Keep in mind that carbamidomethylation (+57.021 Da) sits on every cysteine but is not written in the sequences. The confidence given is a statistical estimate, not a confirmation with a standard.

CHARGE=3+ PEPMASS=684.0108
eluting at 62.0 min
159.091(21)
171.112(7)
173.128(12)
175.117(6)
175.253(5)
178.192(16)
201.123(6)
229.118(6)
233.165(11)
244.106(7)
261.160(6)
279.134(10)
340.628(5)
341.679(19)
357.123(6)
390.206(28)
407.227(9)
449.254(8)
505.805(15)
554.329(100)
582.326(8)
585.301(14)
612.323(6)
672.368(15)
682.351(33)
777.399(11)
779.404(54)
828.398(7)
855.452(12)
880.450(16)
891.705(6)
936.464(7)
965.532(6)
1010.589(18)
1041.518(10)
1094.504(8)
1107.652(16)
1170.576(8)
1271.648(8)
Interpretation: KGSPVSEIGWETPPPESPR
Certainty: very likely
Other contenders: none in contention
Modifications: none
Monoisotopic mass: 2049.0167 Da
Precursor mass error: -3.0 ppm
Share of listed intensity explained: 41%
Cleavages seen: 7 of 18
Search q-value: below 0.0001
Source protein: Beta-1-syntrophin (SNTB1, Q13884)
Species: Homo sapiens
Order taken from the database: K1-G9, P15-P18
Fragment assignments: {"imm. W": 159.09, "int IG": 171.11, "y1": 175.12, "int GW": 244.11, "y6(2+)": 341.68, "y7(2+)": 390.21, "y5": 585.30, "y6": 682.35, "y7": 779.40, "b9": 855.45, "y8": 880.45, "b10": 1041.52, "b11": 1170.58}

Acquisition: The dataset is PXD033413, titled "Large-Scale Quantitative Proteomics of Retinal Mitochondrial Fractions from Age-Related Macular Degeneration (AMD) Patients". The sample under study is from Homo sapiens. Conditions of this sample: material: retinal pigment epithelium, organelle-enriched fraction; clinical group: no AMD (Minnesota Grading System stage 1). The digesting enzyme was trypsin. Measurements were performed with Orbitrap Fusion Lumos as the instrument.